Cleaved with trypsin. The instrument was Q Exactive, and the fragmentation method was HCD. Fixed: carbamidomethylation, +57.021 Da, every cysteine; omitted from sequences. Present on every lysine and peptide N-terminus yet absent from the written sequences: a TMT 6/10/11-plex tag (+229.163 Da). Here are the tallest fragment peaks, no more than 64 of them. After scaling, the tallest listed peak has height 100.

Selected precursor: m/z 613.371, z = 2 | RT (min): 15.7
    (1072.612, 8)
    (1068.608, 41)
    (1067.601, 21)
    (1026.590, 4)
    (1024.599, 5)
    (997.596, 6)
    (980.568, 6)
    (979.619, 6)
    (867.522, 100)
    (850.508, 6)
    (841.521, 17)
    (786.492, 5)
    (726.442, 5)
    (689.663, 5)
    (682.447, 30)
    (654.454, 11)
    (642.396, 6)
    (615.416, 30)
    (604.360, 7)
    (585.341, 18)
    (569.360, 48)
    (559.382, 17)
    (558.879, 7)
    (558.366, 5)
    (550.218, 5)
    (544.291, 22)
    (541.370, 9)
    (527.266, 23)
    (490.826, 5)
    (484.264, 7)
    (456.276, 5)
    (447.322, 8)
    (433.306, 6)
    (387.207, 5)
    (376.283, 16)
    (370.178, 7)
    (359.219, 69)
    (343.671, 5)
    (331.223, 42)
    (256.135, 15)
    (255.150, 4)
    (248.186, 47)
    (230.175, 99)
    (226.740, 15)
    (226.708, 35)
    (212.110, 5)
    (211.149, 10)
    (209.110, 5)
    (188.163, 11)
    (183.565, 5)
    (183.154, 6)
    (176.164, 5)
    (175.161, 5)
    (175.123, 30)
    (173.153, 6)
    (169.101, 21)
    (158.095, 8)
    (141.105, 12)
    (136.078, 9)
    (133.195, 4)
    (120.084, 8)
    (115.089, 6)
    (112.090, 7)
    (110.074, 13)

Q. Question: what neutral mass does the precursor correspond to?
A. Applying (m/z − 1.00728) × 2 yields 1224.727 Da.

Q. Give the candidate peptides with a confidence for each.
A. EPIIPGTNR (99%)

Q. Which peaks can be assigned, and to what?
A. 112.09 = imm. R-NH3, 158.10 = y1-NH3, 175.12 = y1, 230.18 = cleaved tag, 256.14 = internal PGT, 331.22 = a1, 359.22 = b1, 370.18 = internal PGTN, 456.28 = b2, 527.27 = y5-NH3, 541.37 = a3, 544.29 = y5, 569.36 = b3, 604.36 = precursor-H2O^2+, 654.45 = a4, 682.45 = b4, 850.51 = y8-NH3, 867.52 = y8

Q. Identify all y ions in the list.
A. y1, y5 and y8.